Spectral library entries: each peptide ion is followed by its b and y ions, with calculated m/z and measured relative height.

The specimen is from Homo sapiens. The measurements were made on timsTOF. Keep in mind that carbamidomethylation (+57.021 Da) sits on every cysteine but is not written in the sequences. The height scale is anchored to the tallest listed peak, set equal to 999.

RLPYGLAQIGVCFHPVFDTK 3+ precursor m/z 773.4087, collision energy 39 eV
m/z 248.160 | relInt 537 | ann y2
m/z 450.259 | relInt 814 | ann b8(2+)
m/z 575.771 | relInt 620 | ann y9(2+)
m/z 625.305 | relInt 481 | ann y10(2+)
m/z 700.414 | relInt 740 | ann b6
m/z 706.377 | relInt 361 | ann y6
m/z 771.451 | relInt 574 | ann b7
m/z 774.387 | relInt 527 | ann y13(2+)
m/z 806.924 | relInt 999 | ann b14(2+)
m/z 843.436 | relInt 379 | ann y7
m/z 899.510 | relInt 83 | ann b8
m/z 990.504 | relInt 426 | ann y8
m/z 1012.594 | relInt 453 | ann b9
m/z 1025.017 | relInt 897 | ann y18(2+)
m/z 1069.615 | relInt 333 | ann b10
m/z 1150.535 | relInt 574 | ann y9

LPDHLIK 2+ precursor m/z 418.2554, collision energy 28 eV
m/z 463.230 | relInt 810 | ann b4
m/z 510.340 | relInt 315 | ann y4
m/z 576.314 | relInt 720 | ann b5
m/z 625.367 | relInt 999 | ann y5
m/z 722.420 | relInt 423 | ann y6

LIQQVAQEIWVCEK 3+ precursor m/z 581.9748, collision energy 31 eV
m/z 355.234 | relInt 731 | ann b3
m/z 361.171 | relInt 449 | ann y5(2+)
m/z 436.186 | relInt 963 | ann y3
m/z 483.293 | relInt 586 | ann b4
m/z 535.254 | relInt 507 | ann y4
m/z 582.361 | relInt 369 | ann b5
m/z 653.398 | relInt 442 | ann b6
m/z 721.334 | relInt 999 | ann y5
m/z 781.457 | relInt 427 | ann b7
m/z 834.418 | relInt 369 | ann y6
m/z 910.499 | relInt 362 | ann b8
m/z 963.460 | relInt 355 | ann y7

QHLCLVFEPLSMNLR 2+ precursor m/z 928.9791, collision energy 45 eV
m/z 379.209 | relInt 804 | ann b3
m/z 402.246 | relInt 574 | ann y3
m/z 539.240 | relInt 804 | ann b4
m/z 652.324 | relInt 368 | ann b5
m/z 751.392 | relInt 471 | ann b6
m/z 830.455 | relInt 815 | ann y7
m/z 898.460 | relInt 586 | ann b7
m/z 959.498 | relInt 712 | ann y8
m/z 1027.503 | relInt 999 | ann b8
m/z 1106.566 | relInt 321 | ann y9
m/z 1205.635 | relInt 310 | ann y10
m/z 1478.749 | relInt 103 | ann y12

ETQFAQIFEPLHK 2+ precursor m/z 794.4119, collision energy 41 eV
m/z 284.172 | relInt 512 | ann y2
m/z 359.156 | relInt 623 | ann b3
m/z 494.309 | relInt 213 | ann y4
m/z 506.225 | relInt 897 | ann b4
m/z 577.262 | relInt 649 | ann b5
m/z 623.351 | relInt 734 | ann y5
m/z 705.320 | relInt 341 | ann b6
m/z 770.420 | relInt 999 | ann y6
m/z 818.404 | relInt 470 | ann b7
m/z 883.504 | relInt 487 | ann y7
m/z 1011.562 | relInt 948 | ann y8
m/z 1082.599 | relInt 470 | ann y9
m/z 1094.515 | relInt 521 | ann b9
m/z 1229.668 | relInt 282 | ann y10

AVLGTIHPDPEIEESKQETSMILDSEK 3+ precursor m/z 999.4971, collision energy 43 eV
m/z 363.187 | relInt 520 | ann y3
m/z 442.266 | relInt 431 | ann b5
m/z 478.214 | relInt 500 | ann y4
m/z 686.859 | relInt 561 | ann b13(2+)
m/z 692.409 | relInt 417 | ann b7
m/z 704.383 | relInt 999 | ann y6
m/z 922.455 | relInt 164 | ann y8
m/z 1047.001 | relInt 342 | ann y18(2+)
m/z 1153.041 | relInt 438 | ann y20(2+)
m/z 1280.604 | relInt 123 | ann y11

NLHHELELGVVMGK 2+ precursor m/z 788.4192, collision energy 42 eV
m/z 335.175 | relInt 340 | ann y3
m/z 365.193 | relInt 354 | ann b3
m/z 434.243 | relInt 354 | ann y4
m/z 502.252 | relInt 383 | ann b4
m/z 590.333 | relInt 347 | ann y6
m/z 631.295 | relInt 999 | ann b5
m/z 703.417 | relInt 553 | ann y7
m/z 744.379 | relInt 907 | ann b6
m/z 832.460 | relInt 432 | ann y8
m/z 873.421 | relInt 163 | ann b7
m/z 945.544 | relInt 312 | ann y9
m/z 986.505 | relInt 269 | ann b8
m/z 1043.527 | relInt 517 | ann b9
m/z 1074.586 | relInt 213 | ann y10
m/z 1142.595 | relInt 545 | ann b10
m/z 1211.645 | relInt 71 | ann y11
m/z 1241.664 | relInt 290 | ann b11
m/z 1348.704 | relInt 283 | ann y12

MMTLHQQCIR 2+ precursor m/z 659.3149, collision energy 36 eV
m/z 364.136 | relInt 368 | ann b3
m/z 448.234 | relInt 524 | ann y3
m/z 614.279 | relInt 418 | ann b5
m/z 704.351 | relInt 999 | ann y5
m/z 742.337 | relInt 418 | ann b6
m/z 841.410 | relInt 144 | ann y6
m/z 954.494 | relInt 262 | ann y7
m/z 1030.427 | relInt 362 | ann b8
m/z 1055.542 | relInt 337 | ann y8